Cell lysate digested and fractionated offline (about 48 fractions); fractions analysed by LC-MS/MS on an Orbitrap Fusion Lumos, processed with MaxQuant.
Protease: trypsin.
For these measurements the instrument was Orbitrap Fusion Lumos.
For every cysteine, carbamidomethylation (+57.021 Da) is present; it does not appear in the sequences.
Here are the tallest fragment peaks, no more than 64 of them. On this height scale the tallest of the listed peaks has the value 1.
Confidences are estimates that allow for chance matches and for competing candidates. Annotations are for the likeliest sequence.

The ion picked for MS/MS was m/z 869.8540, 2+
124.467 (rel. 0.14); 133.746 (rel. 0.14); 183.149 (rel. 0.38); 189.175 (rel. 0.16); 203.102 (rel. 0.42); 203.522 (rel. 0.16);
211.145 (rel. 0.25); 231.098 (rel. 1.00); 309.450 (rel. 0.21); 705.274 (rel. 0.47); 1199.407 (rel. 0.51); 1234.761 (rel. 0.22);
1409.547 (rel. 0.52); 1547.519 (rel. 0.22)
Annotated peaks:
ion	m/z
y9	1199.407
y11 +PL	1409.547
y11++	705.274
b2 +TE	231.098
a2	203.102
internal PL-CO	183.149
internal PL	211.145
Interpretation: TEVPLSCCCTCHSK (confidence 60%)